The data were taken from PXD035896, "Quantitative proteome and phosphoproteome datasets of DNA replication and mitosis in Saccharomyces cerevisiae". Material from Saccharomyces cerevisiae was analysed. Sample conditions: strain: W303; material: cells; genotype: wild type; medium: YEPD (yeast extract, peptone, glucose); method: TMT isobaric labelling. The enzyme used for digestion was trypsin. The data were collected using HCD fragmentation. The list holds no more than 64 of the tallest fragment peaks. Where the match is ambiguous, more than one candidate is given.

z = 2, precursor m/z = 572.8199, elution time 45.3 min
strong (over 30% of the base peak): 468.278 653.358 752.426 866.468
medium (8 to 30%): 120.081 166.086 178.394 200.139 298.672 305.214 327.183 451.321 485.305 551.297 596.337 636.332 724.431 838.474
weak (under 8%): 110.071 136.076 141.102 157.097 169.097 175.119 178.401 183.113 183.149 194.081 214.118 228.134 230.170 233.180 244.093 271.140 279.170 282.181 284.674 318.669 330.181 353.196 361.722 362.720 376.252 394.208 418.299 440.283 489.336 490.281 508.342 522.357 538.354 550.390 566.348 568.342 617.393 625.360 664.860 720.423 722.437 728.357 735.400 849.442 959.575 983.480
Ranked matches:
- [TMTpro]-YQGVNLF (prob. 0.99)
Error: +0.3 ppm; Share of listed intensity explained: 70%; Cleavages seen: 6 of 6; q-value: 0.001; Taxon: Saccharomyces cerevisiae; Measured neutral mass: 1143.625 Da; Termini: one end was not made by the enzyme; Order not fixed by the main ion series: none
Marked peaks: 120.081 is Imm-F | 136.076 is Imm-Y | 157.097 is internal-GV | 166.086 is y1 | 200.139 is internal-NL-CO | 214.118 is internal-VN | 228.134 is internal-NL | 271.140 is internal-GVN | 279.170 is y2 | 305.214 is intact tag | 440.283 is a1 | 468.278 is b1 | 568.342 is a2 | 596.337 is b2 | 625.360 is a3 | 636.332 is b3-NH3 | 653.358 is b3 | 724.431 is a4 | 735.400 is b4-NH3 | 752.426 is b4 | 838.474 is a5 | 849.442 is b5-NH3 | 866.468 is b5